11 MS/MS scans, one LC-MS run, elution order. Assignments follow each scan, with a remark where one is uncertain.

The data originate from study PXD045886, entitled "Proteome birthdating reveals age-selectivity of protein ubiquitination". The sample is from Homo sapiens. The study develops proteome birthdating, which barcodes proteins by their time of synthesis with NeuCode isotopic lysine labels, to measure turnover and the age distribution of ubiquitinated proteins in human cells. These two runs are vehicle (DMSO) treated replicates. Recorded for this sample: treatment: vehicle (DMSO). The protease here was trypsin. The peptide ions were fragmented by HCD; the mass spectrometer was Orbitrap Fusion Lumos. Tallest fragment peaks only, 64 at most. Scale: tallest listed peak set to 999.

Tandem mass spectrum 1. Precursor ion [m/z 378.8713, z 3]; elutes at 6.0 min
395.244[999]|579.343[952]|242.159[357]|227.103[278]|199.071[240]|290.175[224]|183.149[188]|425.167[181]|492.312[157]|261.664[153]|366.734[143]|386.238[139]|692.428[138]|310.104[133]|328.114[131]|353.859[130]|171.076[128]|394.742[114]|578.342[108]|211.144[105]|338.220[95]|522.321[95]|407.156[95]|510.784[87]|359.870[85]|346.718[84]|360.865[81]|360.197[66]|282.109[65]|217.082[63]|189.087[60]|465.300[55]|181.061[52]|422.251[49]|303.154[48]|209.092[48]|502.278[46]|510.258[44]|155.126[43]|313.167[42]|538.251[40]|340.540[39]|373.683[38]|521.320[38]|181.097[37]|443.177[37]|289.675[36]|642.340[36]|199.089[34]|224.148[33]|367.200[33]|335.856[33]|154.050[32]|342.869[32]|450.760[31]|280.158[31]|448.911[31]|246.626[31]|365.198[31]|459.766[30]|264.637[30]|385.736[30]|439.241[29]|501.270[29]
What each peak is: no assignments
Putative peptide: unassigned
Measured neutral mass: 1133.592 Da

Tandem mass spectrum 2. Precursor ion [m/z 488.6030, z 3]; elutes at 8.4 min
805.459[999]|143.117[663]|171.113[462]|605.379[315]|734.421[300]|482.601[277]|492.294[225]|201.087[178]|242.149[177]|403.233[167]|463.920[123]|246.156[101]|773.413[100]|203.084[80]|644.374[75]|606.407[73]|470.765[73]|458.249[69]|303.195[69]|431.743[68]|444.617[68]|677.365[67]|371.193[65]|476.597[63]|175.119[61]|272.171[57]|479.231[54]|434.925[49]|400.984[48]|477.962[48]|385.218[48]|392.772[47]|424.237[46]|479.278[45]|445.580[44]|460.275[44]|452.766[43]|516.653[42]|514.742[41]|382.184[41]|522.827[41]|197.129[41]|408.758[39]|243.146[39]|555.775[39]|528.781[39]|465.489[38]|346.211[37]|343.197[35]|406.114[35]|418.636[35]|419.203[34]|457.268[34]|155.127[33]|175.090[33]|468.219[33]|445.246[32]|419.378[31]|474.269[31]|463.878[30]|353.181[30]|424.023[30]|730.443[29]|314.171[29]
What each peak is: no assignments
Putative peptide: none found
Measured neutral mass: 1462.787 Da

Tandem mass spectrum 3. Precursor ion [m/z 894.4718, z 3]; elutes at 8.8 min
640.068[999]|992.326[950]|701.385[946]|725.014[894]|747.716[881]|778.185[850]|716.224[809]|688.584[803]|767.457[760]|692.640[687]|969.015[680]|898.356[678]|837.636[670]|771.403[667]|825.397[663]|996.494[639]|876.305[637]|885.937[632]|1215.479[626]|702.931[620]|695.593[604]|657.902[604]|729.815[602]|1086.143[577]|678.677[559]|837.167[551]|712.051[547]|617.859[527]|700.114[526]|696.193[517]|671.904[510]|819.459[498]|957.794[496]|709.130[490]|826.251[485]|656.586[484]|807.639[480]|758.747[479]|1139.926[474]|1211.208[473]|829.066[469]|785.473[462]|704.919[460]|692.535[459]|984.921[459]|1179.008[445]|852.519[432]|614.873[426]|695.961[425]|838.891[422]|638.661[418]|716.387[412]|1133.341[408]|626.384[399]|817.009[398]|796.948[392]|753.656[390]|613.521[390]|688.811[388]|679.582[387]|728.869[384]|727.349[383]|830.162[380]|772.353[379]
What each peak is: no assignments
Putative peptide: SSTVTEAPIAVVTSRTSEVYVWGGGK (doubtful, 20%); SELNLLVEK(+8.01)MDHVYGLSTVYLNK(+8.01) (doubtful, 10%); something unlisted (leaning, 70%)
The fragments do not clearly separate these candidates.
Measured neutral mass: 2680.394 Da

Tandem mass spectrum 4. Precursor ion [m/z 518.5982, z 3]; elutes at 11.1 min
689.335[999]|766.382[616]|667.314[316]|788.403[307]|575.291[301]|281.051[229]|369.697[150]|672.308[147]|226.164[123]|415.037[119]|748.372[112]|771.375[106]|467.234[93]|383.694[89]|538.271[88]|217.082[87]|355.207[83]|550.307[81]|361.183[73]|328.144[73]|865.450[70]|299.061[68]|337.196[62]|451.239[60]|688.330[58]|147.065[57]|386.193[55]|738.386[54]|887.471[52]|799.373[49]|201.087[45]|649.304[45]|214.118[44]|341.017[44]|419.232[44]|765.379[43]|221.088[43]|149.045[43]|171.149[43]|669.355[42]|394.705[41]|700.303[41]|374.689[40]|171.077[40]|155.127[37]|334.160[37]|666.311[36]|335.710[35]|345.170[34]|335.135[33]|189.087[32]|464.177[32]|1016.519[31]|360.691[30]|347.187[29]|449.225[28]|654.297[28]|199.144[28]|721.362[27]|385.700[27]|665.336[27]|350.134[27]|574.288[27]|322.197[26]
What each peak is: no assignments
Putative peptide: no confident match
Measured neutral mass: 1552.773 Da

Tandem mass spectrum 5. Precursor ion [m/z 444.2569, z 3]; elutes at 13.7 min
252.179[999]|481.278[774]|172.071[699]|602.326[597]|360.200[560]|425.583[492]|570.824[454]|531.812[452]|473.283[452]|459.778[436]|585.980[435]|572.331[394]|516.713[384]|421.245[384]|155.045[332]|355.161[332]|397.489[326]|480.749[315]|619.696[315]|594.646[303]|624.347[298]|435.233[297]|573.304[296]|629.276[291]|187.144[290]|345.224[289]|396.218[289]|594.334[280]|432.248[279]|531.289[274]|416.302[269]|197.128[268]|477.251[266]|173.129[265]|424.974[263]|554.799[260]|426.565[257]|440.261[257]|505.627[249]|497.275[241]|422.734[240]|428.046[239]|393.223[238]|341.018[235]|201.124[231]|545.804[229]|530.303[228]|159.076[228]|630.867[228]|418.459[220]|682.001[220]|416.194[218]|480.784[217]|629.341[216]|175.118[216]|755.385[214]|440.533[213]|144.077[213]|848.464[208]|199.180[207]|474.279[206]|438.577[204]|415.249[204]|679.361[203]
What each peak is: no assignments
Putative peptide: unassigned
Measured neutral mass: 1329.749 Da

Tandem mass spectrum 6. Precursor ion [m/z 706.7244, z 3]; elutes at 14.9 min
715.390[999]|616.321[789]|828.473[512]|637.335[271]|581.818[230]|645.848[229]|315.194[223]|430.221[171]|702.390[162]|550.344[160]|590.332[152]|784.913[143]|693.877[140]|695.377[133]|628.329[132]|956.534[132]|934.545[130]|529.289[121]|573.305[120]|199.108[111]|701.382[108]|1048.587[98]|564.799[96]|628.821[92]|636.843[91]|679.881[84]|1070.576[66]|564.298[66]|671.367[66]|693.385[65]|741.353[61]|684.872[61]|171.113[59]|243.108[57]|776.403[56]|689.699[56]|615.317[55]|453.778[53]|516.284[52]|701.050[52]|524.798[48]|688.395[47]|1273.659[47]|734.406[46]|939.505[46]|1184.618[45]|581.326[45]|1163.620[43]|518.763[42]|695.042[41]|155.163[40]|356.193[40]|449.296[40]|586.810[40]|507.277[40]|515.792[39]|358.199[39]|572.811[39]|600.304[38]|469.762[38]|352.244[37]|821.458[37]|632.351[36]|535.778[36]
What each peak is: no assignments
Putative peptide: no confident match
Measured neutral mass: 2117.151 Da

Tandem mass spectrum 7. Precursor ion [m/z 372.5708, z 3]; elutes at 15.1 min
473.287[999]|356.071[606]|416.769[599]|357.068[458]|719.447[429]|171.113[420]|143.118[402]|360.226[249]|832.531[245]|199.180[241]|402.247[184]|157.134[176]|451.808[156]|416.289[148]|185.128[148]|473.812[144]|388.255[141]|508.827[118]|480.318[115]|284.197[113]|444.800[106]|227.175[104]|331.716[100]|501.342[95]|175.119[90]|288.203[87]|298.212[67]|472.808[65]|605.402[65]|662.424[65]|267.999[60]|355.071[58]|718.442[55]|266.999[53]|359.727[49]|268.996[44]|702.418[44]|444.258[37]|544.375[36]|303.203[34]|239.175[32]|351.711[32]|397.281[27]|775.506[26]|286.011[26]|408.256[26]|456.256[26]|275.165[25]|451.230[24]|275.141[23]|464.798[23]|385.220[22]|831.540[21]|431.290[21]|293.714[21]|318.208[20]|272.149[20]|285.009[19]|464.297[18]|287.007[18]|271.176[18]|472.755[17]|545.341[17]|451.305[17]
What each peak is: 157.134 [a2], 185.128 [b2], 284.197 [b3], 293.714 [b6-H2O^2], 351.711 [b7-NH3^2], 360.226 [b7^2], 397.281 [b4], 408.256 [b8-NH3^2], 416.769 [b8^2], 702.418 [b7-NH3], 719.447 [b7], 832.531 [b8]
Putative peptide: LAVLK(+8.01)ADLEK(+8.01) (doubtful, 35%); something unlisted (leaning, 65%)
Measured neutral mass: 1114.691 Da

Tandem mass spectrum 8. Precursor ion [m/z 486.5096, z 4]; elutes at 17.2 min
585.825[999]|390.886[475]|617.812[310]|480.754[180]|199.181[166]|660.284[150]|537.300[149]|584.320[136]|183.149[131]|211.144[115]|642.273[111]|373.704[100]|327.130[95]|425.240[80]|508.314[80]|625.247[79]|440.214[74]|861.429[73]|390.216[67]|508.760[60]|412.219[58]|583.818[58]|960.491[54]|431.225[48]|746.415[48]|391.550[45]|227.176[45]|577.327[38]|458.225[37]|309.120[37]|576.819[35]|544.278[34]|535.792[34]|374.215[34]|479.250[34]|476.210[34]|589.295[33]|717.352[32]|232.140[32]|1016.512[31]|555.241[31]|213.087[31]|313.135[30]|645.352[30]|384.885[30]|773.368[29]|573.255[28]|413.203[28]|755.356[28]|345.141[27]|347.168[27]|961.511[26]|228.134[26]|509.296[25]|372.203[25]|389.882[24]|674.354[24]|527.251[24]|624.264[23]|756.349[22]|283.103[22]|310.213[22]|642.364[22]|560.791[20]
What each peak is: no assignments
Putative peptide: unassigned
Measured neutral mass: 1942.009 Da

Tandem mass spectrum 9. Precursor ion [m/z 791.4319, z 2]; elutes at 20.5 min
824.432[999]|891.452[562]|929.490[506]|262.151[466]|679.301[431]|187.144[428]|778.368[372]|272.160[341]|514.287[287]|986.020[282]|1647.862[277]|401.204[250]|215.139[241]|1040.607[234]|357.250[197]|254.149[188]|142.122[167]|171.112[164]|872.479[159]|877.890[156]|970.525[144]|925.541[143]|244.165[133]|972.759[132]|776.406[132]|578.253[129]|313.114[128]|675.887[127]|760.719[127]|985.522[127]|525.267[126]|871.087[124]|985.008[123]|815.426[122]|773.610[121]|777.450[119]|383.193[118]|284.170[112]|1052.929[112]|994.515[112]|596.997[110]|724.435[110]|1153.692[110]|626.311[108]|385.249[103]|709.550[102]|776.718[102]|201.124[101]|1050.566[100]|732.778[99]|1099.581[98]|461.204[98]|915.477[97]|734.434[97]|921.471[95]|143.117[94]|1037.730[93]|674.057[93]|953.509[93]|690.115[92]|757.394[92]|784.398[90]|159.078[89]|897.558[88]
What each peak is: no assignments
Putative peptide: unknown
Measured neutral mass: 1580.849 Da

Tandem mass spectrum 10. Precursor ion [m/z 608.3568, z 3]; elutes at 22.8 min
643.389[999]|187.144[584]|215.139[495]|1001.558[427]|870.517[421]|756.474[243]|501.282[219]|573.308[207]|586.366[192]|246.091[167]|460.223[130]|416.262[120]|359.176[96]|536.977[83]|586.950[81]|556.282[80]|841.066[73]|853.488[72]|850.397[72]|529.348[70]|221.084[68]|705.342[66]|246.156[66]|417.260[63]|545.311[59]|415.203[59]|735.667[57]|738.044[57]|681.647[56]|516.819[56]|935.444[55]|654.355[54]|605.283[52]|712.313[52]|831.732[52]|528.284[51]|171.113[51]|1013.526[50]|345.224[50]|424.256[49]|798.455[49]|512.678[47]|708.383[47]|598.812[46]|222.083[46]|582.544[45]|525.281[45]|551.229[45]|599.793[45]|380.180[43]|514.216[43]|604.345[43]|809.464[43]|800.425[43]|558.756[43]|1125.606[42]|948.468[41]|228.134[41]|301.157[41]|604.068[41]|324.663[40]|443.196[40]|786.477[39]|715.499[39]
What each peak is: no assignments
Putative peptide: no confident match
Measured neutral mass: 1822.049 Da

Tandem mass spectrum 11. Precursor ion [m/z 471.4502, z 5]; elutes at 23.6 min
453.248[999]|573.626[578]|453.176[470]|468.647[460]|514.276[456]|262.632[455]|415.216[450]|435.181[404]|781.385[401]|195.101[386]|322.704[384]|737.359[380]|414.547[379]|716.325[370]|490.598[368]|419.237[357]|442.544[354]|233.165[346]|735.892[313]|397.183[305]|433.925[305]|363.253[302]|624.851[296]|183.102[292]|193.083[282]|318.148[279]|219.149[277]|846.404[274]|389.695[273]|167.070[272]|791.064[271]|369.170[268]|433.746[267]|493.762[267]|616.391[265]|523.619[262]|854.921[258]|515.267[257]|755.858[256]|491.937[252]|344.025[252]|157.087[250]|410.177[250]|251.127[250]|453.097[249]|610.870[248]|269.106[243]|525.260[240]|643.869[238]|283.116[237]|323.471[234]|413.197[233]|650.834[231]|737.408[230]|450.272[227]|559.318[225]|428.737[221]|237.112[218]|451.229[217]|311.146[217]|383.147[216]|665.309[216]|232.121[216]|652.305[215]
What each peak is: no assignments
Putative peptide: no confident match
Measured neutral mass: 2352.215 Da